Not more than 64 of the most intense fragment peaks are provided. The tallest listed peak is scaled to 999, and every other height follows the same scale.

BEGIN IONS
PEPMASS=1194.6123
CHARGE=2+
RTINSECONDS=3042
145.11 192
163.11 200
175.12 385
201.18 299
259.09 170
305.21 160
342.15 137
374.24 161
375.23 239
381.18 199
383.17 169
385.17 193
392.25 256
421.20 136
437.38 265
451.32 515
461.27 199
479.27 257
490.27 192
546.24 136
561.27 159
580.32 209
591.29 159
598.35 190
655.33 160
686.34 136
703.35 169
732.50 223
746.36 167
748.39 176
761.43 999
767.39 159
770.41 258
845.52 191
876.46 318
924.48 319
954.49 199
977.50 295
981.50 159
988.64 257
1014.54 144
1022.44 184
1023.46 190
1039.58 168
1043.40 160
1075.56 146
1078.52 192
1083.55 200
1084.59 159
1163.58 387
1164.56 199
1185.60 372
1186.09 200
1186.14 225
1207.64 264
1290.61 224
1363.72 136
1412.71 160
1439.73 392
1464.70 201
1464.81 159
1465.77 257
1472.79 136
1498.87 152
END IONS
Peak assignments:
- y1 +R, 175.12
- y4 +SLD, 490.27
- y7 +GLT, 761.43
- y8 +D, 876.46
- y9 +T, 977.50
- y10 +W, 1163.58
- y12 +TV, 1363.72
- b1 +[iTRAQ8plex]-S, 392.25
- b2 +S, 479.27
- b3 +T, 580.32
- b6 +GTW, 924.48
- b2-H2O, 461.27
- b9-H2O, 1207.64
- precursor-H2O^2+, 1185.60
- precursor-NH3^2+, 1186.09
- cleaved tag, 305.21
Shortlist:
- [iTRAQ8plex]-SSTGTWTTVWTDGLTSLDR (99%)
Modifications: an iTRAQ 8-plex tag on the N-terminus | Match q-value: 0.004 | Observed mass: 2387.210 Da | Order not shown by the fragments: G4-W6, T8-V9, G13-T15, S16-D18

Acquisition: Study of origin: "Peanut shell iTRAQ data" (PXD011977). The sample was taken from Arachis hypogaea. Sample conditions: run type: fraction series; material: shell; extract: high-pH reversed-phase peptide fraction; itraq channels: mixed treatment conditions. Enzyme used for proteolysis: trypsin. Recorded on TripleTOF 5600.